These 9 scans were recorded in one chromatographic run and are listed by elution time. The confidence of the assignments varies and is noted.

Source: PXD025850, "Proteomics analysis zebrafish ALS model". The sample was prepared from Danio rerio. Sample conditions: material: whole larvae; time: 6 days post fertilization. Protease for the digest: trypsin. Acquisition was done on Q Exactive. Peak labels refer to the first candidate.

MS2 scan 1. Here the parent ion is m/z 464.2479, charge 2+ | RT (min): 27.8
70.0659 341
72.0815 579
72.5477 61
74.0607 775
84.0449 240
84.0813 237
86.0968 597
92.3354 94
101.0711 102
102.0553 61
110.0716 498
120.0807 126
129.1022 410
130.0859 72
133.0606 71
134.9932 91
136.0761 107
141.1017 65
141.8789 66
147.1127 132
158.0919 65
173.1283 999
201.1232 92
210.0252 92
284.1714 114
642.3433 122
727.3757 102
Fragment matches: 173.13 (a2) | 74.06 (a1) | 86.10 (immonium L/I) | 72.08 (immonium V) | 110.07 (immonium H) | 129.10 (y1-H2O) | 84.08 (immonium K-NH3) | 147.11 (y1) | 284.17 (y2) | 727.38 (y6) | 201.12 (b2) | 130.09 (y1-NH3)
Potential peptides:
1. TVTNDIHK, probability 90%
Backbone bonds with an ion: 3 of 7

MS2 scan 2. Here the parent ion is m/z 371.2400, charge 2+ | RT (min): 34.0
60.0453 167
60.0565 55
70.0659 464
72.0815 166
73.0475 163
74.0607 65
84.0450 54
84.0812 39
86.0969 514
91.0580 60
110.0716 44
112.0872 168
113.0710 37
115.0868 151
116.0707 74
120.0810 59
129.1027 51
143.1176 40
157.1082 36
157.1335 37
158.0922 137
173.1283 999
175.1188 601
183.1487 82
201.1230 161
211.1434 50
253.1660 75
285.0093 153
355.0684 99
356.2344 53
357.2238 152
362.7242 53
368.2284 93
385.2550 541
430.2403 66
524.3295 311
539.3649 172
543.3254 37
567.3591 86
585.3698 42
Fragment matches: 70.07 (immonium P) | 524.33 (b5) | 112.09 (immonium R-NH3) | 201.12 (y2-NH3) | 368.23 (y4-H2O) | 356.23 (b3) | 362.72 (prec-NH3²⁺) | 129.10 (y1-H2O) | 84.08 (immonium K-NH3)
Potential peptides:
1. KARAPAK, probability 70%

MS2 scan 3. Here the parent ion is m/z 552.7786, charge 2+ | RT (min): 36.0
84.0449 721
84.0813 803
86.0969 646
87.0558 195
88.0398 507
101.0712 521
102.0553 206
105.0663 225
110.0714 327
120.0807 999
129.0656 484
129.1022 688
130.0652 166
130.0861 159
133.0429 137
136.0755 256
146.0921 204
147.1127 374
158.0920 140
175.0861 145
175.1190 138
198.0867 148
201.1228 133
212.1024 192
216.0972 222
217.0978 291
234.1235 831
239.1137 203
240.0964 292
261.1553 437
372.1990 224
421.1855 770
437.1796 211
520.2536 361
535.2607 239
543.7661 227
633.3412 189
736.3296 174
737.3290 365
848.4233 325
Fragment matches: 84.08 (immonium K-NH3) | 421.19 (y4) | 84.04 (immonium Q-NH3) | 129.10 (y1-H2O) | 86.10 (immonium L/I) | 101.07 (a1) | 261.16 (y3) | 147.11 (y1) | 520.25 (y5) | 848.42 (y9) | 240.10 (b2-NH3) | 543.77 (prec-H2O²⁺) | 216.10 (int GGT) | 239.11 (b2-H2O) | 633.34 (y6) | 130.09 (y1-NH3) | 198.09 (int GGT-H2O) | 133.04 (immonium C(cam))
Potential peptides:
1. QQGGTLVC(+57.02)GGK, probability 99%
Backbone bonds with an ion: 6 of 10

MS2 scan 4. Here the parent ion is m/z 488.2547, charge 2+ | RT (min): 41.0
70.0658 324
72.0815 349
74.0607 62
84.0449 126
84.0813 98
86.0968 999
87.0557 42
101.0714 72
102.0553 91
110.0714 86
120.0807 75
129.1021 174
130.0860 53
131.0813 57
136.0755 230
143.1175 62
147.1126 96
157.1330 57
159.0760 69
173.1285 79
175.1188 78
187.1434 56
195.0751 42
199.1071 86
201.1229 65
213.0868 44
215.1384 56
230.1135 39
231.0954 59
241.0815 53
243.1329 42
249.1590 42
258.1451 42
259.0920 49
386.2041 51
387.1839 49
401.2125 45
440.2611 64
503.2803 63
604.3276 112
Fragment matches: 86.10 (immonium L/I) | 72.08 (immonium V) | 129.10 (y1-H2O) | 84.04 (immonium E-H2O) | 604.33 (y5) | 84.08 (immonium K-NH3) | 147.11 (y1) | 102.06 (a1) | 173.13 (int TV-CO) | 101.07 (immonium Q) | 201.12 (int TV) | 503.28 (y4) | 74.06 (immonium T) | 231.10 (a2) | 215.14 (int IT) | 187.14 (int IT-CO) | 241.08 (b2-H2O) | 130.09 (y1-NH3) | 386.20 (y3-H2O) | 259.09 (b2) | 387.18 (y3-NH3) | 243.13 (int EI) | 258.15 (y2-H2O)
Potential peptides:
1. EEITVQEK, probability 98%
Backbone bonds with an ion: 4 of 7

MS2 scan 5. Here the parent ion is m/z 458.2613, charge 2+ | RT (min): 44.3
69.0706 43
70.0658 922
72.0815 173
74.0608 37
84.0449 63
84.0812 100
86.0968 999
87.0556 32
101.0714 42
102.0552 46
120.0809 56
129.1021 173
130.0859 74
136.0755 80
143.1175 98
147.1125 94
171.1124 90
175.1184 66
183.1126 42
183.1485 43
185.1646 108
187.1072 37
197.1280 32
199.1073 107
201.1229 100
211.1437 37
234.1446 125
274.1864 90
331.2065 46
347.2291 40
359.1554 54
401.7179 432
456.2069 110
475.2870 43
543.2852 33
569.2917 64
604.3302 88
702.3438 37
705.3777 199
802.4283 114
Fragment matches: 86.10 (immonium L/I) | 70.07 (immonium P) | 401.72 (y7²⁺) | 705.38 (y6) | 129.10 (y1-H2O) | 234.14 (y2) | 802.43 (y7) | 456.21 (int PTEQ) | 199.11 (int PT) | 84.08 (immonium K-NH3) | 201.12 (int IS) | 147.11 (y1) | 171.11 (int PT-CO) | 604.33 (y5) | 130.09 (y1-NH3) | 569.29 (b5) | 84.04 (immonium E-H2O) | 359.16 (int TEQ) | 102.06 (immonium E) | 183.15 (a2) | 475.29 (y4) | 101.07 (immonium Q) | 183.11 (int IS-H2O) | 347.23 (y3) | 74.06 (immonium T) | 211.14 (b2)
Potential peptides:
1. IPTEQISK, probability 99%
Backbone bonds with an ion: 7 of 7

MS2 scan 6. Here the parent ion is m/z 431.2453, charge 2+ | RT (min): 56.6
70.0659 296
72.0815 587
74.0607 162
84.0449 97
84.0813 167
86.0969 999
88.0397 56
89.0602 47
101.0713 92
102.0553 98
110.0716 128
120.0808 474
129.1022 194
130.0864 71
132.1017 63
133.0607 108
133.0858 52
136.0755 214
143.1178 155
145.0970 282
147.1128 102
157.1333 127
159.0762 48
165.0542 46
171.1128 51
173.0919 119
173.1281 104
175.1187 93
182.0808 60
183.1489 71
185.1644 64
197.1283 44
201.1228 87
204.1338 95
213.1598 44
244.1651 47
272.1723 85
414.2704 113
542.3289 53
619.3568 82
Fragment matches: 86.10 (immonium L/I) | 120.08 (immonium F) | 70.07 (immonium P) | 145.10 (a2) | 129.10 (y1-H2O) | 84.08 (immonium K-NH3) | 74.06 (a1) | 143.12 (int IG-CO) | 173.09 (b2) | 414.27 (y4) | 147.11 (y1) | 204.13 (y2) | 130.09 (y1-NH3) | 542.33 (y6) | 171.11 (int IG)
Potential peptides:
1. TAFGAPIGK, probability 99%
Backbone bonds with an ion: 5 of 8

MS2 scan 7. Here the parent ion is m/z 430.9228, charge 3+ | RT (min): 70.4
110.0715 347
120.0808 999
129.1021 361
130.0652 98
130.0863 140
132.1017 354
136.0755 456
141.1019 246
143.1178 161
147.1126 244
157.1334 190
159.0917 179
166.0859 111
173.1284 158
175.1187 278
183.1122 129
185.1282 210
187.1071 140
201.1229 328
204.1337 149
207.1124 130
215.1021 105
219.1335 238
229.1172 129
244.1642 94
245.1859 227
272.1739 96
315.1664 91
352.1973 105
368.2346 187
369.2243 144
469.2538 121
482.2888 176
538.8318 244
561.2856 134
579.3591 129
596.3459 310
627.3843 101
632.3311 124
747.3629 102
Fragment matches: 596.35 (y10²⁺) | 175.12 (y1) | 538.83 (y9²⁺) | 368.23 (y6²⁺) | 482.29 (y8²⁺) | 369.22 (y3) | 187.11 (a2) | 579.36 (y5) | 215.10 (b2) | 352.20 (y3-NH3) | 272.17 (y2)
Potential peptides:
1. VDILDRPLPPR, probability 99%
Backbone bonds with an ion: 8 of 10

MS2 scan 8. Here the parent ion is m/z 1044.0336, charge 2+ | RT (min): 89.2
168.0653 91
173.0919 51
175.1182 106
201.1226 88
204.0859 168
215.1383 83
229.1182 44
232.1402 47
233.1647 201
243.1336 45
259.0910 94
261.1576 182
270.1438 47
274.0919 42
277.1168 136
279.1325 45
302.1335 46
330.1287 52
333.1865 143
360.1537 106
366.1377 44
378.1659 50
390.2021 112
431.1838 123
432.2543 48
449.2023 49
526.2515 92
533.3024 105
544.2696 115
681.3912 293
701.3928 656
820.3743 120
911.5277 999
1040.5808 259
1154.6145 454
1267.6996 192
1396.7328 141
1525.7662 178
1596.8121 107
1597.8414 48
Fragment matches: 911.53 (y9) | 701.39 (y7) | 1154.61 (y11) | 1040.58 (y10) | 233.16 (a2) | 1267.70 (y12) | 261.16 (b2) | 1525.77 (y14) | 333.19 (y3) | 1396.73 (y13) | 277.12 (int FE) | 820.37 (b7) | 544.27 (b5-H2O) | 390.20 (b3) | 1596.81 (y15) | 175.12 (y1) | 360.15 (int FET-H2O) | 533.30 (y5) | 259.09 (int EE) | 201.12 (int TV) | 215.14 (int EL-CO) | 330.13 (int AEE) | 173.09 (int TA) | 378.17 (int FET) | 449.20 (int FETA) | 432.25 (y4) | 232.14 (y2) | 270.14 (int PAT) | 302.13 (int ETA) | 243.13 (int EL)
Potential peptides:
1. IFETAEELNEPLPATVTGR, probability 99%
Backbone bonds with an ion: 15 of 18

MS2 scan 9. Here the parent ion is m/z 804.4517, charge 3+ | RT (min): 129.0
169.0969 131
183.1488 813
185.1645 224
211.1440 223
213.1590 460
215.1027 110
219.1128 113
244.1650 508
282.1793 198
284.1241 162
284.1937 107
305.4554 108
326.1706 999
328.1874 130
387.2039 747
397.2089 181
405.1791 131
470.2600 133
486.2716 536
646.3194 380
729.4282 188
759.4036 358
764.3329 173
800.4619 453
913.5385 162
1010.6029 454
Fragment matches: 326.17 (int PID) | 387.20 (int APAF) | 486.27 (int PAFAV) | 244.17 (y2) | 213.16 (b2) | 1010.60 (y10) | 800.46 (y8) | 759.40 (b8) | 185.16 (a2) | 282.18 (int API) | 729.43 (y7) | 397.21 (int APID) | 913.54 (y9) | 405.18 (int AFAD) | 284.19 (b3)
Potential peptides:
1. IVAFADAAVAPIDFPIAPAFAVPK, probability 90%
Backbone bonds with an ion: 8 of 23